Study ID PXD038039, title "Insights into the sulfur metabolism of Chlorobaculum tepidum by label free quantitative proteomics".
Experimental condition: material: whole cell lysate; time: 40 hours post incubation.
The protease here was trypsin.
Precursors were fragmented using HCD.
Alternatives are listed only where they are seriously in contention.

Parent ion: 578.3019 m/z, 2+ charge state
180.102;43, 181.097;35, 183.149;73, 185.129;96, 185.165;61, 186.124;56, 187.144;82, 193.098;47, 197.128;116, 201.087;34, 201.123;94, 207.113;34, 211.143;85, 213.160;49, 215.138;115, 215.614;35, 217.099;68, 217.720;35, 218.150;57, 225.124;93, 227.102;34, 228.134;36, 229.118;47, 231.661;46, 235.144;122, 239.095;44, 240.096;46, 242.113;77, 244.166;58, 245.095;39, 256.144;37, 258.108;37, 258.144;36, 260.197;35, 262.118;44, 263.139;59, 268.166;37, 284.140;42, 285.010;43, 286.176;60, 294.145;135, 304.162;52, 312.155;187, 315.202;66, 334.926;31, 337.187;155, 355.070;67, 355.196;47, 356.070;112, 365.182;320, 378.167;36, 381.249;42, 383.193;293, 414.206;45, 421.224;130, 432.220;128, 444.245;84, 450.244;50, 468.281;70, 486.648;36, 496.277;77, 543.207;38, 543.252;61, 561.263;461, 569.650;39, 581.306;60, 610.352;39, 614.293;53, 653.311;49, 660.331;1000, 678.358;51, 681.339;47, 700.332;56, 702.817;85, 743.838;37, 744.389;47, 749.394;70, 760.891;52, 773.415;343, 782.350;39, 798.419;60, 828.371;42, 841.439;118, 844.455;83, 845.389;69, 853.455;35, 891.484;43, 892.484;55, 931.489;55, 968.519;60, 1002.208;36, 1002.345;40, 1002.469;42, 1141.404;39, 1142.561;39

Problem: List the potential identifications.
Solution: (pyro)-QLSAIVEQER
Probability: 99%

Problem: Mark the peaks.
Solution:
ion	m/z
int. AI	185.129
int. IV-CO	185.165
a2	197.128
int. LS	201.123
b2-H2O	207.113
int. IV	213.160
b2	225.124
int. VE	229.118
int. EQ-H2O	240.096
int. EQ	258.108
b3-H2O	294.145
y2	304.162
b3	312.155
a4	355.196
b4-H2O	365.182
b4	383.193
y3-H2O	414.206
y3	432.220
a5	468.281
b5	496.277
y4-H2O	543.252
y4	561.263
y5	660.331
y6	773.415
y7	844.455
y8	931.489

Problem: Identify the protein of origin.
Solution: Anthranilate synthase component 1 (trpE, Q8KCH3), residues 91 to 100.

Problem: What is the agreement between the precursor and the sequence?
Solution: Calculation gives m/z 578.3039, hence an error of -3.4 ppm.

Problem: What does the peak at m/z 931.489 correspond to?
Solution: That peak, m/z 931.489, is y8: the last 8 residues (SAIVEQER), charge 1+.